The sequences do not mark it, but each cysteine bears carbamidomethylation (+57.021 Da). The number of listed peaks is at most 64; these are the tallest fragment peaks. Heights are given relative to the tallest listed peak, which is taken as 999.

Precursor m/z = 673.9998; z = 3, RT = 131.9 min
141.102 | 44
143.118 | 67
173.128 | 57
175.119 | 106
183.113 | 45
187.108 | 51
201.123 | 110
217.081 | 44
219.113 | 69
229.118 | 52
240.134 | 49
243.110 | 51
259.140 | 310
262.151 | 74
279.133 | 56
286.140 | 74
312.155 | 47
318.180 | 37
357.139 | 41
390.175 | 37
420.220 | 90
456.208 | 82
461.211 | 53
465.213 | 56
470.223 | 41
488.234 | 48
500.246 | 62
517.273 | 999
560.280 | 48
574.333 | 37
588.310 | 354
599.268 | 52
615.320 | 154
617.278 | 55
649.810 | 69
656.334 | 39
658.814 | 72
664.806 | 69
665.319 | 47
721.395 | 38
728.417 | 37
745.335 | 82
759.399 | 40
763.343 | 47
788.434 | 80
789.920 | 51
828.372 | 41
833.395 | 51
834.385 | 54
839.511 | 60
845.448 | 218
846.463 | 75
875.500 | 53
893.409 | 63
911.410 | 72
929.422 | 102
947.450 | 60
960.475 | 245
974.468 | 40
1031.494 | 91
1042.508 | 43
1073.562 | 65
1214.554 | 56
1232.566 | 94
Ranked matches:
  ISESAEQTTLDGLSAPGTSR	secure, 99%
Mass error: +1.0 ppm | Order not shown by the fragments: I1-S2, E3-A5, L13-S14, G17-T18
Fragment matches: y5+ at 517.273, y6+ at 588.310, y5++ at 259.140, y10+ at 960.475, y9+ at 845.448, b2+ at 201.123, y1+ at 175.119, b9-H2O+ at 929.422, b12+ at 1232.566, y4+ at 420.220, b7+ at 745.335, y8+ at 788.434, y2+ at 262.151, int. LDG at 286.140, y11+ at 1073.562, y5-NH3+ at 500.246, a2+ at 173.128, b12-H2O+ at 1214.554, b6+ at 617.278, b6-H2O+ at 599.268, int. LD at 229.118, b5+ at 488.234, b3-H2O+ at 312.155, b2-H2O+ at 183.113, int. SE at 217.081, b10-H2O+ at 1042.508, b8-H2O+ at 828.372, b5-H2O+ at 470.223

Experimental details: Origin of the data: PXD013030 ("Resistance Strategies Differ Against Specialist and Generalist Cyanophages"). For digestion, trypsin was used. Instrument and fragmentation method: Q Exactive, HCD.